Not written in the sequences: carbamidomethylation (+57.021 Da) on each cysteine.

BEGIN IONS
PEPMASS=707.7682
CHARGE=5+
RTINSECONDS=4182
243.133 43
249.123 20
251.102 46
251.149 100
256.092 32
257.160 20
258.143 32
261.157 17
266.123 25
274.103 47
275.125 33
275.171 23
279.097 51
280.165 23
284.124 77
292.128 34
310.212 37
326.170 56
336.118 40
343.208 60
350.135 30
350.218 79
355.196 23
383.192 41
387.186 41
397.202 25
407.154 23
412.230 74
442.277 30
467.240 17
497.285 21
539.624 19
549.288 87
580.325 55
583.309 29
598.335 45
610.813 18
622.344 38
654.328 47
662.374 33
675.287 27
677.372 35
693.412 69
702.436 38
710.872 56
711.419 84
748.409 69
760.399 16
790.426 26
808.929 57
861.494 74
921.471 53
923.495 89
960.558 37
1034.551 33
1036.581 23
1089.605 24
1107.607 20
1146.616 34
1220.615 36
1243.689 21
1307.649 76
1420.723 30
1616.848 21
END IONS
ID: LHVFTLPDLAYDYGALEPVISGEIMQIHHQK
Posterior probability: 99%
Next best: nothing close
Modified residues: none
Elemental formula: C163H248N40O46S
Share of listed intensity explained: 74%
Backbone bonds with an ion: 20 of 30
Termini: one end was not made by the enzyme
Order taken from the database: L1-H2, P7-D8, Y11-E17, G22-E23, Q30-K31
Ion assignments:
ion	m/z
int(LE)	243.133
int(FT)	249.123
int(YD-CO)	251.102
b2+	251.149
int(SGE-H2O)	256.092
y2-H2O+	257.160
y2-NH3+	258.143
int(HQ)	266.123
int(SGE)	274.103
int(HH)	275.125
y2+	275.171
int(YD)	279.097
int(YGA)	292.128
int(PVI)	310.212
int(LPD)	326.170
int(DYG)	336.118
int(AYD)	350.135
b3+	350.218
int(ISGE)	387.186
int(DYGA)	407.154
y3+	412.230
b4+	497.285
y14+++	539.624
y4+	549.288
b5-H2O+	580.325
int(PVISGE)	583.309
b5+	598.335
y10++	610.813
y11++	654.328
y5+	662.374
b6-H2O+	693.412
y12++	710.872
b6+	711.419
y13++	760.399
y6+	790.426
y14++	808.929
y7+	921.471
b8+	923.495
y8+	1034.551
b9+	1036.581
b10-H2O+	1089.605
b10+	1107.607
y10+	1220.615
y11+	1307.649
y12+	1420.723
y14+	1616.848

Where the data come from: Proteins were subjected to digestion with trypsin. Acquired with HCD fragmentation.